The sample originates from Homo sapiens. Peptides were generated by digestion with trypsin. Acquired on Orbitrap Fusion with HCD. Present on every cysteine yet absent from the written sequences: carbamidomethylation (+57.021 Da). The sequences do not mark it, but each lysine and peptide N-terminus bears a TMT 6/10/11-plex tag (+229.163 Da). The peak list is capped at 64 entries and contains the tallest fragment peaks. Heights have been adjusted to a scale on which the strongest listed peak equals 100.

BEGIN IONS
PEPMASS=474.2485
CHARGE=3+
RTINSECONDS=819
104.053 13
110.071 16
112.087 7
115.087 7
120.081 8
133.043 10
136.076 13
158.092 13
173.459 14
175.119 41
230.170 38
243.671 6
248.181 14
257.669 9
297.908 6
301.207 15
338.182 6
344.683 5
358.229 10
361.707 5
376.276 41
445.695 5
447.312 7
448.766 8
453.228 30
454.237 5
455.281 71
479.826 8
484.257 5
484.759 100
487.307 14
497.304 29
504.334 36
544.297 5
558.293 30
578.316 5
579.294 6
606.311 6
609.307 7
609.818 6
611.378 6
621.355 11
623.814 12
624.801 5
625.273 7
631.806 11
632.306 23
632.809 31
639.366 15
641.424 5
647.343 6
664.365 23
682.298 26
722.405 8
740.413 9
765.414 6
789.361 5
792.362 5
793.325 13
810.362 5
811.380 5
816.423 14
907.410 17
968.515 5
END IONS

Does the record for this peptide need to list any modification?
No reportable modification.

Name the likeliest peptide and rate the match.
QRPQGGDFMR
Match confidence: 99%

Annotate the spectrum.
y1 175.119
y3 453.228
y5 625.273
y6 682.298
y7 810.362
y8 907.410
b1 358.229
b2(2+) 257.669
b3 611.378
b7 968.515
b7(2+) 484.759
b8(2+) 558.293
b9(2+) 623.814
y1-NH3 158.092
y7-NH3 793.325
y8-NH3(2+) 445.695
b2-NH3 497.304
b4-NH3(2+) 361.707
imm(M) 104.053
imm(R-NH3) 112.087
imm(F) 120.081
cleaved tag 230.170

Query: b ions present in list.
b1, b2, b3, b7, b8 and b9.

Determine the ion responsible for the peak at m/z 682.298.
What appears at m/z 682.298 is y6, namely the last 6 residues (GGDFMR), charge 1+.